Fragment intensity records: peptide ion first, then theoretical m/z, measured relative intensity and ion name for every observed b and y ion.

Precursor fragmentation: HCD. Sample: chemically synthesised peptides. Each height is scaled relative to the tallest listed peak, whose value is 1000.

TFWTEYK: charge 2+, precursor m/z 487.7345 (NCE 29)
mz: 147.11, ab: 160, ann: y_1
mz: 249.12, ab: 170, ann: b_2
mz: 310.18, ab: 290, ann: y_2
mz: 439.22, ab: 110, ann: y_3
mz: 540.27, ab: 290, ann: y_4
mz: 726.35, ab: 1000, ann: y_5
mz: 873.41, ab: 90, ann: y_6

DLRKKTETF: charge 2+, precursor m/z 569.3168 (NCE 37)
mz: 166.09, ab: 800, ann: y_1
mz: 229.12, ab: 120, ann: b_2
mz: 267.13, ab: 1000, ann: y_2
mz: 321.21, ab: 160, ann: b_5(2+)
mz: 371.73, ab: 130, ann: b_6(2+)
mz: 385.22, ab: 290, ann: b_3
mz: 396.18, ab: 30, ann: y_3
mz: 436.25, ab: 550, ann: b_7(2+)
mz: 455.26, ab: 170, ann: y_7(2+)
mz: 486.78, ab: 980, ann: b_8(2+)
mz: 511.80, ab: 860, ann: y_8(2+)
mz: 513.31, ab: 260, ann: b_4
mz: 625.32, ab: 70, ann: y_5
mz: 641.41, ab: 620, ann: b_5
mz: 742.46, ab: 220, ann: b_6
mz: 753.41, ab: 90, ann: y_6
mz: 871.50, ab: 610, ann: b_7
mz: 909.52, ab: 50, ann: y_7
mz: 972.55, ab: 60, ann: b_8

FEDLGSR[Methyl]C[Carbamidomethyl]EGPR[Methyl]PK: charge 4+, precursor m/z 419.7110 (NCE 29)
mz: 147.11, ab: 10, ann: y_1
mz: 277.12, ab: 100, ann: b_2
mz: 284.68, ab: 250, ann: y_5(2+)
mz: 391.20, ab: 130, ann: y_10(3+)
mz: 392.15, ab: 30, ann: b_3
mz: 428.90, ab: 600, ann: y_11(3+)
mz: 467.24, ab: 810, ann: y_12(3+)
mz: 510.26, ab: 300, ann: y_13(3+)
mz: 511.34, ab: 40, ann: y_4
mz: 514.28, ab: 40, ann: y_8(2+)
mz: 557.79, ab: 80, ann: y_9(2+)
mz: 562.25, ab: 20, ann: b_5
mz: 568.36, ab: 60, ann: y_5
mz: 586.30, ab: 1000, ann: y_10(2+)
mz: 642.85, ab: 270, ann: y_11(2+)
mz: 700.36, ab: 150, ann: y_12(2+)
mz: 857.43, ab: 10, ann: y_7

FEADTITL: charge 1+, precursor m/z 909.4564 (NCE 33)
mz: 233.15, ab: 140, ann: y_2
mz: 277.12, ab: 1000, ann: b_2
mz: 346.23, ab: 10, ann: y_3
mz: 348.16, ab: 360, ann: b_3
mz: 463.18, ab: 330, ann: b_4
mz: 564.23, ab: 280, ann: b_5
mz: 677.31, ab: 40, ann: b_6
mz: 778.36, ab: 20, ann: b_7

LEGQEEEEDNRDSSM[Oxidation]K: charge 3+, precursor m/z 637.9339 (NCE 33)
mz: 147.11, ab: 70, ann: y_1
mz: 243.13, ab: 500, ann: b_2
mz: 294.15, ab: 40, ann: y_2
mz: 300.16, ab: 60, ann: b_3
mz: 381.18, ab: 20, ann: y_3
mz: 427.20, ab: 90, ann: y_7(2+)
mz: 428.21, ab: 40, ann: b_4
mz: 468.21, ab: 90, ann: y_4
mz: 484.71, ab: 30, ann: y_8(2+)
mz: 549.23, ab: 60, ann: y_9(2+)
mz: 583.24, ab: 20, ann: y_5
mz: 613.75, ab: 110, ann: y_10(2+)
mz: 678.27, ab: 190, ann: y_11(2+)
mz: 742.79, ab: 290, ann: y_12(2+)
mz: 766.31, ab: 40, ann: b_13(2+)
mz: 806.82, ab: 30, ann: y_13(2+)
mz: 835.33, ab: 1000, ann: y_14(2+)
mz: 853.38, ab: 50, ann: y_7
mz: 899.86, ab: 300, ann: y_15(2+)
mz: 968.41, ab: 50, ann: y_8
mz: 1097.45, ab: 30, ann: y_9
mz: 1226.50, ab: 40, ann: y_10
mz: 1355.54, ab: 30, ann: y_11
mz: 1484.58, ab: 20, ann: y_12

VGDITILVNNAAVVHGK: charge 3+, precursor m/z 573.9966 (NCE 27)
mz: 147.11, ab: 40, ann: y_1
mz: 157.10, ab: 310, ann: b_2
mz: 204.13, ab: 180, ann: y_2
mz: 272.12, ab: 950, ann: b_3
mz: 305.69, ab: 30, ann: y_6(2+)
mz: 341.19, ab: 480, ann: y_3
mz: 385.21, ab: 170, ann: b_4
mz: 398.23, ab: 30, ann: y_8(2+)
mz: 440.26, ab: 330, ann: y_4
mz: 455.25, ab: 220, ann: y_9(2+)
mz: 486.26, ab: 130, ann: b_5
mz: 504.78, ab: 330, ann: y_10(2+)
mz: 539.33, ab: 260, ann: y_5
mz: 561.32, ab: 680, ann: y_11(2+)
mz: 599.34, ab: 230, ann: b_6
mz: 610.37, ab: 730, ann: y_6
mz: 617.87, ab: 380, ann: y_12(2+)
mz: 668.39, ab: 1000, ann: y_13(2+)
mz: 681.40, ab: 340, ann: y_7
mz: 712.42, ab: 230, ann: b_7
mz: 724.93, ab: 190, ann: y_14(2+)
mz: 782.45, ab: 300, ann: y_15(2+)
mz: 795.45, ab: 300, ann: y_8
mz: 810.96, ab: 900, ann: y_16(2+)
mz: 909.49, ab: 820, ann: y_9
mz: 1008.56, ab: 550, ann: y_10
mz: 1121.64, ab: 480, ann: y_11
mz: 1234.73, ab: 50, ann: y_12

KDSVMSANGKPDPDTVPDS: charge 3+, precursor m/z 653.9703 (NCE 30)
mz: 106.05, ab: 80, ann: y_1
mz: 221.08, ab: 50, ann: y_2
mz: 244.13, ab: 50, ann: b_2
mz: 318.13, ab: 1000, ann: y_3
mz: 430.23, ab: 30, ann: b_4
mz: 561.27, ab: 70, ann: b_5
mz: 615.79, ab: 50, ann: b_12(2+)
mz: 719.34, ab: 50, ann: b_7
mz: 721.83, ab: 50, ann: b_14(2+)
mz: 772.36, ab: 100, ann: b_15(2+)
mz: 815.37, ab: 70, ann: y_16(2+)
mz: 821.89, ab: 270, ann: b_16(2+)
mz: 833.38, ab: 50, ann: b_8
mz: 1018.50, ab: 30, ann: b_10
mz: 1230.58, ab: 40, ann: b_12